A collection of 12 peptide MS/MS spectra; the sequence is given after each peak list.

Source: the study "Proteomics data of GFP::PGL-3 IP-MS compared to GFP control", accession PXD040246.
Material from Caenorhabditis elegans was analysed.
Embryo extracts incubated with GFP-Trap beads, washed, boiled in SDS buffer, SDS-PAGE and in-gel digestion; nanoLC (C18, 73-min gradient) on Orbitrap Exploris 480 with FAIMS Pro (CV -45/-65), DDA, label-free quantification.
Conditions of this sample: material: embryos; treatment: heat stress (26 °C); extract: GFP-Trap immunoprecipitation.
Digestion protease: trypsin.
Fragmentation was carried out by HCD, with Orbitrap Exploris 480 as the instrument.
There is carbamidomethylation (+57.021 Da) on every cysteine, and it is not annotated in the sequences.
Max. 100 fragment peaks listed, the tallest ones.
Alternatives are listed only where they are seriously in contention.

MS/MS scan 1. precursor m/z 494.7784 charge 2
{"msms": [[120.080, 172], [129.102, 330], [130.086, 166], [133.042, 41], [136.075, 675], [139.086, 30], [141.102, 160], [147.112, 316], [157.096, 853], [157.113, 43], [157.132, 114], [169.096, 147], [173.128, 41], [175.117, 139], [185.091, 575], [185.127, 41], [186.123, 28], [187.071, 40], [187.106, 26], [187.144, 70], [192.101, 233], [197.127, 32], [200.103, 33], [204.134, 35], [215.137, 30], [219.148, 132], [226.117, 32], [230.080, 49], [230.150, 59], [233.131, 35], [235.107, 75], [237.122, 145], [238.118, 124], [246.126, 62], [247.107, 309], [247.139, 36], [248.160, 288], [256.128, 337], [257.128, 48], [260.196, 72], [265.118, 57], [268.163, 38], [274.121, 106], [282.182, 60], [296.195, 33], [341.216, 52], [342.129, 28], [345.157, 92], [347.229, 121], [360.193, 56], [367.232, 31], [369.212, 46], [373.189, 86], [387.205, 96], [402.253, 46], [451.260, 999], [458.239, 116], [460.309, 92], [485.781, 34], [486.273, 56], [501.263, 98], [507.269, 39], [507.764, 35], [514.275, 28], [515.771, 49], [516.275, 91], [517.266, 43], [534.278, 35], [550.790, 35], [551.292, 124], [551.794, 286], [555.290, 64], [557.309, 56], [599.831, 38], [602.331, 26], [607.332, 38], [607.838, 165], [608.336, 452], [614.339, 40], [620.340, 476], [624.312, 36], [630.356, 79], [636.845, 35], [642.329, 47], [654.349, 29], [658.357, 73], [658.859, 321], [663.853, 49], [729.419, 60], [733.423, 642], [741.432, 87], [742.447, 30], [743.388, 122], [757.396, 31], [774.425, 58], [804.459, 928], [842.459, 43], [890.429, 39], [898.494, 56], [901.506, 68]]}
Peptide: SPALCLVTK - 99%
Fragment annotation: 451.260 = y8++, 804.459 = y7+, 157.096 = a2+, 733.423 = y6+, 185.091 = b2+, 620.340 = y5+, 256.128 = b3+, 129.102 = y1-H2O+, 147.112 = y1+, 248.160 = y2+, 130.086 = y1-NH3+, 141.102 = int(PA-CO), 169.096 = int(PA), 238.118 = b3-H2O+, 347.229 = y3+, 458.239 = int(ALCL), 157.132 = int(AL-CO), 274.121 = int(LC), 387.205 = int(LCL), 345.157 = int(ALC), 460.309 = y4+, 373.189 = int(CLV), 901.506 = y8+, 555.290 = int(PALCL), 246.126 = int(LC-CO), 282.182 = int(PAL), 230.150 = y2-H2O+, 486.273 = int(LCLV), 341.216 = a4+, 642.329 = b6+, 369.212 = b4+, 133.042 = imm C(cam), 185.127 = int(AL), 624.312 = b6-H2O+, 602.331 = y5-H2O+

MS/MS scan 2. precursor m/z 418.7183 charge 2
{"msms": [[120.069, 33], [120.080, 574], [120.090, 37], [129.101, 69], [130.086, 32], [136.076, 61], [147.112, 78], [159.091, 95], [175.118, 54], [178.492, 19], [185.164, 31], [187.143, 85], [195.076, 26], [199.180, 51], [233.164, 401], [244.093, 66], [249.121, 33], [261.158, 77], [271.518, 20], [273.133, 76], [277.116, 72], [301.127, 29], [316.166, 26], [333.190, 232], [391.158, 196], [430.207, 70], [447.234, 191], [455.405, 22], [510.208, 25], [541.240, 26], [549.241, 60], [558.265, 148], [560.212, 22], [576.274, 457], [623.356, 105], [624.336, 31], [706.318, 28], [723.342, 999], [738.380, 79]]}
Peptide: LFEGWGK - 90%
Fragment annotation: 723.342 = y6+, 120.080 = imm F, 576.274 = y5+, 233.164 = a2+, 447.234 = y4+, 558.265 = y5-H2O+, 159.091 = imm W, 147.112 = y1+, 261.158 = b2+, 277.116 = int(FE), 430.207 = y4-NH3+, 129.101 = y1-H2O+, 249.121 = int(FE-CO), 130.086 = y1-NH3+, 301.127 = int(GWG), 706.318 = y6-NH3+

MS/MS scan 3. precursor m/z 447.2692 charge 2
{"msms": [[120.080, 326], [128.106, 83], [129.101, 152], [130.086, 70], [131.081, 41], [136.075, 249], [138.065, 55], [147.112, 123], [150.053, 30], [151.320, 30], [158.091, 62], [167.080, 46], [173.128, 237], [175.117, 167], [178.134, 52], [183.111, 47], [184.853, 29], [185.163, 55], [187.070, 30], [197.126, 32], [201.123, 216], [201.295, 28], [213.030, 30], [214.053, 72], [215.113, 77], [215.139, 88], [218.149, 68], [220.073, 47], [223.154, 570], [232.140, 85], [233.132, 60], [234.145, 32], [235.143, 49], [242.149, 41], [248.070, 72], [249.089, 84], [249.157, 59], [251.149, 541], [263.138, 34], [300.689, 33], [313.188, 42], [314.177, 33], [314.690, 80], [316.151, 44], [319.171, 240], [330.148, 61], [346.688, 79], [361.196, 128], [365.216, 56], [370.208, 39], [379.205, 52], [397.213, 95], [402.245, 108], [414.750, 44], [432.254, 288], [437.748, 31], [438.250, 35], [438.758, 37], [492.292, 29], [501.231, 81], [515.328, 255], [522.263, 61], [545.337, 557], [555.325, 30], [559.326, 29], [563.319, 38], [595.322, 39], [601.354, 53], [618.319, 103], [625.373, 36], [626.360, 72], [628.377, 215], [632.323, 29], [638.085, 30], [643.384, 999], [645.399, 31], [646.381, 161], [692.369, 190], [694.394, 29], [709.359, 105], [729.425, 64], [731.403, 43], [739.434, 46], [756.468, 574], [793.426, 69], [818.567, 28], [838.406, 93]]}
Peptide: HLQVALGR - 98%
Fragment annotation: 643.384 = y6+, 756.468 = y7+, 223.154 = a2+, 251.149 = b2+, 515.328 = y5+, 175.117 = y1+, 361.196 = b3-H2O+, 232.140 = y2+, 215.113 = y2-NH3+, 626.360 = y6-NH3+, 158.091 = y1-NH3+, 379.205 = b3+, 242.149 = int(ALG), 438.758 = p-NH3++

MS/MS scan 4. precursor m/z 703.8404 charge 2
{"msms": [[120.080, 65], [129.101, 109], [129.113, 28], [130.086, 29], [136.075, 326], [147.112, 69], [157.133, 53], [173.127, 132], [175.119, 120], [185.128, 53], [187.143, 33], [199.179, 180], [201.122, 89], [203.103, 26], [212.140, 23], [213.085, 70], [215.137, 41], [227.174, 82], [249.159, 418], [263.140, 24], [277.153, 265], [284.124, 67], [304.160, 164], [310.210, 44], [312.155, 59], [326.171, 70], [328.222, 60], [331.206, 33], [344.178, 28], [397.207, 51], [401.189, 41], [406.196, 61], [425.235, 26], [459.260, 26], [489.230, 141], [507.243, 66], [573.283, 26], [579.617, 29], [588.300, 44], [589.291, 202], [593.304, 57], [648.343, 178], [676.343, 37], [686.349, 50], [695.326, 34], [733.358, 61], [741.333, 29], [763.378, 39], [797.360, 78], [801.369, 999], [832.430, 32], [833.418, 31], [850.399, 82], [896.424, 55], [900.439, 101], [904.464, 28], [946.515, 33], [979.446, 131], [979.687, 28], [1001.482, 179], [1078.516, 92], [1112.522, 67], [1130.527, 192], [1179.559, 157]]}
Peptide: YLETVPDGIDER - 99%
Fragment annotation: 801.369 = y7+, 249.159 = a2+, 136.075 = imm Y, 277.153 = b2+, 589.291 = y5+, 1130.527 = y10+, 1001.482 = y9+, 304.160 = y2+, 489.230 = b4-H2O+, 173.127 = int(TV-CO), 175.119 = y1+, 900.439 = y8+, 201.122 = int(TV), 213.085 = int(PD), 326.171 = int(LET-H2O), 1112.522 = y10-H2O+, 507.243 = b4+, 406.196 = b3+, 312.155 = int(VPD), 588.300 = b5-H2O+, 401.189 = y7++, 695.326 = p-NH3++, 129.113 = imm R, 344.178 = int(LET)

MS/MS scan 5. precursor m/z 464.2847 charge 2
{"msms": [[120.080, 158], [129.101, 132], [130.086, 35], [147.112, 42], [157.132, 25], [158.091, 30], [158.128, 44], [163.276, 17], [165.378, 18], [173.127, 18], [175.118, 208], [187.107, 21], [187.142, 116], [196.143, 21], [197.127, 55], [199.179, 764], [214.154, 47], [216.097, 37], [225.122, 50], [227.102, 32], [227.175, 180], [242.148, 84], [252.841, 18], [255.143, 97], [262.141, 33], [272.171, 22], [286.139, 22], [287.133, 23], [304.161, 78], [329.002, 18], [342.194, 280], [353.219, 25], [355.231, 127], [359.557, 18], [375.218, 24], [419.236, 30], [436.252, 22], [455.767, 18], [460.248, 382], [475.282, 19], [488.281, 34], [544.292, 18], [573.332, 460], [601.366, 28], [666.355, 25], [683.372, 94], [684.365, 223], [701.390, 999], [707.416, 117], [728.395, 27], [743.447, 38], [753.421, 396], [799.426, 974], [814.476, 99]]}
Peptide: LIQLGVER - 99%
Fragment annotation: 701.390 = y6+, 199.179 = a2+, 573.332 = y5+, 460.248 = y4+, 342.194 = y6-H2O++, 684.365 = y6-NH3+, 175.118 = y1+, 227.175 = b2+, 355.231 = b3+, 814.476 = y7+, 683.372 = y6-H2O+, 242.148 = int(IQ), 304.161 = y2+, 214.154 = int(IQ-CO), 158.091 = y1-NH3+, 287.133 = y2-NH3+, 286.139 = int(GVE), 455.767 = p-NH3++

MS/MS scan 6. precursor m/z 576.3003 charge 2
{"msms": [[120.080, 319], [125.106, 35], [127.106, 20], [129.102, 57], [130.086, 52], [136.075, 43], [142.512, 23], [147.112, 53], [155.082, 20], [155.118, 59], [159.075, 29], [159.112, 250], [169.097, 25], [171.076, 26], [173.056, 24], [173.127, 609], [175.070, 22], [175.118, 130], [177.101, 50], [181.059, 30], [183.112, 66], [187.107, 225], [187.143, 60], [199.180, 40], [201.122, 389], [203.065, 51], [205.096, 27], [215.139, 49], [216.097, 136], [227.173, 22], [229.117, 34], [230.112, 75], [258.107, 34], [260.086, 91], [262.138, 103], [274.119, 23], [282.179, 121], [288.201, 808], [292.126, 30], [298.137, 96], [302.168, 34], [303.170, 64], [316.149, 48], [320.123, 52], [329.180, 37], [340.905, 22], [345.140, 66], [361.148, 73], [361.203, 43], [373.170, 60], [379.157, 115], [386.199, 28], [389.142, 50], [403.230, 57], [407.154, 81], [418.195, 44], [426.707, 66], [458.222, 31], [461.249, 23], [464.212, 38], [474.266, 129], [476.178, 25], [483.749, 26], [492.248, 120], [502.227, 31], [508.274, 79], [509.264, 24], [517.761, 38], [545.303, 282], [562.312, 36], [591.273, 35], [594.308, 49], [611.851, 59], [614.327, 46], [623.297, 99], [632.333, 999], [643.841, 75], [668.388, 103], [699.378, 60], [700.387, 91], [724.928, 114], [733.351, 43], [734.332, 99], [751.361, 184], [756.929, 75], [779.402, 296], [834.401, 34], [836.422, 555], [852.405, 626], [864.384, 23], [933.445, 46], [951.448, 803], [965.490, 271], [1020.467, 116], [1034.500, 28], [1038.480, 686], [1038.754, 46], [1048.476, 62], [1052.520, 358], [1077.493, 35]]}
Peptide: VSITQDFVDK - 99%
Fragment annotation: 852.405 = y7+, 1052.520 = y9+, 120.080 = imm F, 965.490 = y8+, 159.112 = a2+, 187.107 = b2+, 751.361 = y6+, 282.179 = b3-H2O+, 262.138 = y2+, 623.297 = y5+, 734.332 = y6-NH3+, 508.274 = y4+, 345.140 = int(TQD), 426.707 = y7++, 129.102 = y1-H2O+, 147.112 = y1+, 130.086 = y1-NH3+, 418.195 = y7-NH3++, 733.351 = y6-H2O+, 361.203 = y3+, 517.761 = y9-H2O++, 834.401 = y7-H2O+, 302.168 = int(SIT), 458.222 = int(ITQD), 169.097 = b2-H2O+

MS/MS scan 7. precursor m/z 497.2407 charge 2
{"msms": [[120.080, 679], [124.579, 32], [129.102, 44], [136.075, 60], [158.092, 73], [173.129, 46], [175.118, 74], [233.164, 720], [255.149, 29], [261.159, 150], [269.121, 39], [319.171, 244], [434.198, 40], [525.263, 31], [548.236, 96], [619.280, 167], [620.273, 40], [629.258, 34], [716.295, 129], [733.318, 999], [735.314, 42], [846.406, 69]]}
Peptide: FINANDGSR - 99%
Fragment annotation: 733.318 = y7+, 233.164 = a2+, 120.080 = imm F, 319.171 = y3+, 619.280 = y6+, 261.159 = b2+, 716.295 = y7-NH3+, 548.236 = y5+, 175.118 = y1+, 158.092 = y1-NH3+, 846.406 = y8+, 434.198 = y4+

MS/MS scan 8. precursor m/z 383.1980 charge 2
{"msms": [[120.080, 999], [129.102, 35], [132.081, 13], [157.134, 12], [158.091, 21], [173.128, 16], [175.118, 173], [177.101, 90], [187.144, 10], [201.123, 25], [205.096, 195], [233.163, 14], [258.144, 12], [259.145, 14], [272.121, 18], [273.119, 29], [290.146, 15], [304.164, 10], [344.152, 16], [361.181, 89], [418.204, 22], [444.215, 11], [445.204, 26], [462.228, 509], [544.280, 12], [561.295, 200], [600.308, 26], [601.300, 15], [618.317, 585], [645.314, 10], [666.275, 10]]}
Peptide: FGVTADR - 99%
Fragment annotation: 120.080 = imm F, 618.317 = y6+, 462.228 = y4+, 561.295 = y5+, 205.096 = b2+, 175.118 = y1+, 177.101 = a2+, 361.181 = y3+, 273.119 = y2-NH3+, 600.308 = y6-H2O+, 445.204 = y4-NH3+, 201.123 = int(VT), 158.091 = y1-NH3+, 173.128 = int(VT-CO), 344.152 = y3-NH3+, 290.146 = y2+, 258.144 = int(GVT), 444.215 = y4-H2O+, 304.164 = b3+

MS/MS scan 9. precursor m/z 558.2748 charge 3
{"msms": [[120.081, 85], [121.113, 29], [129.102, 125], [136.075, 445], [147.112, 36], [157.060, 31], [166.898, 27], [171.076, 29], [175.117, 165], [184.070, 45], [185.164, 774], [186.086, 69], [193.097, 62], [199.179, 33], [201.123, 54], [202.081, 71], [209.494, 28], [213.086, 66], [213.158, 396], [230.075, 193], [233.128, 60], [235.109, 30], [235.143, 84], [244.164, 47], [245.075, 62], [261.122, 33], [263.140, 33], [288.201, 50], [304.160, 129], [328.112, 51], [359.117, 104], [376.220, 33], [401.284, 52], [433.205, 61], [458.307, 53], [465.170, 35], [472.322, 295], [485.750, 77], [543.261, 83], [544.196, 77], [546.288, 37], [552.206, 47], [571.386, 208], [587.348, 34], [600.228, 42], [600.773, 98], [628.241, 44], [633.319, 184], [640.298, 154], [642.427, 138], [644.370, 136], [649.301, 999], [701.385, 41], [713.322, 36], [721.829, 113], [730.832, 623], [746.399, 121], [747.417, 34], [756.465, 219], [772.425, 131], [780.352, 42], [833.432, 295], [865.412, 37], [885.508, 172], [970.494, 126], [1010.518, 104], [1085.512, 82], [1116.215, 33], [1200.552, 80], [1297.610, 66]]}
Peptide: IVYPDDHSLSLEER - 99%
Fragment annotation: 649.301 = y11++, 185.164 = a2+, 730.832 = y12++, 136.075 = imm Y, 213.158 = b2+, 833.432 = y7+, 633.319 = y5+, 175.117 = y1+, 640.298 = y11-H2O++, 304.160 = y2+, 970.494 = y8+, 746.399 = y6+, 721.829 = y12-H2O++, 600.773 = y10++, 543.261 = y9++, 1085.512 = y9+, 1200.552 = y10+, 485.750 = y8++, 1297.610 = y11+, 213.086 = int(PD), 433.205 = y3+, 233.128 = int(YP-CO), 201.123 = int(SL), 328.112 = int(PDD), 552.206 = int(PDDHS), 780.352 = y13++, 546.288 = y4+, 465.170 = int(PDDH), 261.122 = int(YP), 376.220 = b3+

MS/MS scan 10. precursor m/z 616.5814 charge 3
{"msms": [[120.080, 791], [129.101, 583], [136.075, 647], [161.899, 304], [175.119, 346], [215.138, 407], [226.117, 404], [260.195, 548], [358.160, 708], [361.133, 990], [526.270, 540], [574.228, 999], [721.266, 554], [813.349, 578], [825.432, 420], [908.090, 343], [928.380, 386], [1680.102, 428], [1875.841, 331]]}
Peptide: HDSSFM(+15.99)AGADGDDGFFR - 90%
Fragment annotation: 574.228 = b5+, 361.133 = b6++, 120.080 = imm F, 813.349 = y7+, 721.266 = b6+, 526.270 = y4+, 928.380 = y8+, 175.119 = y1+

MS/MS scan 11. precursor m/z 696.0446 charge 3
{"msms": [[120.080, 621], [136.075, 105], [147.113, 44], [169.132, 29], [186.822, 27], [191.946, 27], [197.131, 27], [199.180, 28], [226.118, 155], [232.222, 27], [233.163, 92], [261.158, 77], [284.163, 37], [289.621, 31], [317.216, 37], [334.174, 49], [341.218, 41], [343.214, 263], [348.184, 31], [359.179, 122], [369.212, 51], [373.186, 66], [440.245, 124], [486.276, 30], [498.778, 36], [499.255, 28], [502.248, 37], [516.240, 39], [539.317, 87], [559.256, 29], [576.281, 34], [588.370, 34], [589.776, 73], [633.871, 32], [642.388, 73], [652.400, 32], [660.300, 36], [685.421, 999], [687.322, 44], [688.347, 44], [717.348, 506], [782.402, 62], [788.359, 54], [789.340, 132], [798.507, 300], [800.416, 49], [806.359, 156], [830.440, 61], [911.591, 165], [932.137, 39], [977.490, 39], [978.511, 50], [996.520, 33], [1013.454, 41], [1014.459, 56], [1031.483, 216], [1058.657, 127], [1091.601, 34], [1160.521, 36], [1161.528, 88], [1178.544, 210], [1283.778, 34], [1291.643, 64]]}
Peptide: STIEAGQIPVLFIPGSQGSGK - 90%
Fragment annotation: 120.080 = imm F, 717.348 = y8+, 359.179 = y8++, 782.402 = b8-H2O+, 830.440 = y9+, 978.511 = b10-H2O+, 800.416 = b8+, 147.113 = y1+, 687.322 = b7+, 977.490 = y10+, 502.248 = b5+, 284.163 = b3-H2O+, 1091.601 = b11-H2O+, 996.520 = b10+, 348.184 = y4+

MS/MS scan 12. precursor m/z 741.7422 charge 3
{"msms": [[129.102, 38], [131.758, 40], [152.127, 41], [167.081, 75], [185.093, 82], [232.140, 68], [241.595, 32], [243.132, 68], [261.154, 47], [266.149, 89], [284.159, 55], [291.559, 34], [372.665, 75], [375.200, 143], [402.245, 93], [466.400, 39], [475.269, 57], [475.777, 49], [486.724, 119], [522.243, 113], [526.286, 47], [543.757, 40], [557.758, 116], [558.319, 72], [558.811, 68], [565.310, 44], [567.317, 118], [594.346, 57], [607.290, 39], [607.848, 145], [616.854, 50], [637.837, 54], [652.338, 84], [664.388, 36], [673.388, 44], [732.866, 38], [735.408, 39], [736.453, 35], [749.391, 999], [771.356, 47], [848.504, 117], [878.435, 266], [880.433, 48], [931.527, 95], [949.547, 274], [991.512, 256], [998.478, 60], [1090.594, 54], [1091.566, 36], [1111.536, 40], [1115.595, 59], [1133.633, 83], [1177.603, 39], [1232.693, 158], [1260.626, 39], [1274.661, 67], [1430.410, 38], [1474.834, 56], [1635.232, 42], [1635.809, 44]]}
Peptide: KIHVQEITPSVIEPSYGIGR - 99%
Fragment annotation: 749.391 = y7+, 949.547 = b8+, 878.435 = y8+, 991.512 = y9+, 1232.693 = b11+, 607.848 = b11-H2O++, 375.200 = y7++, 567.317 = b10++, 848.504 = b7+, 931.527 = b8-H2O+, 402.245 = y4+, 266.149 = int(PSV-H2O), 652.338 = y6+, 1133.633 = b10+, 185.093 = int(PS), 167.081 = int(PS-H2O), 558.319 = b10-H2O++, 232.140 = y2+, 243.132 = int(EI), 558.811 = b10-NH3++, 1274.661 = y12+, 475.269 = b8++, 1474.834 = b13+, 284.159 = int(PSV), 637.837 = y12++, 1090.594 = y10+, 616.854 = b11++, 526.286 = int(PSVIE), 673.388 = b12++, 565.310 = y5+, 1177.603 = y11+, 735.408 = b6+, 664.388 = b12-H2O++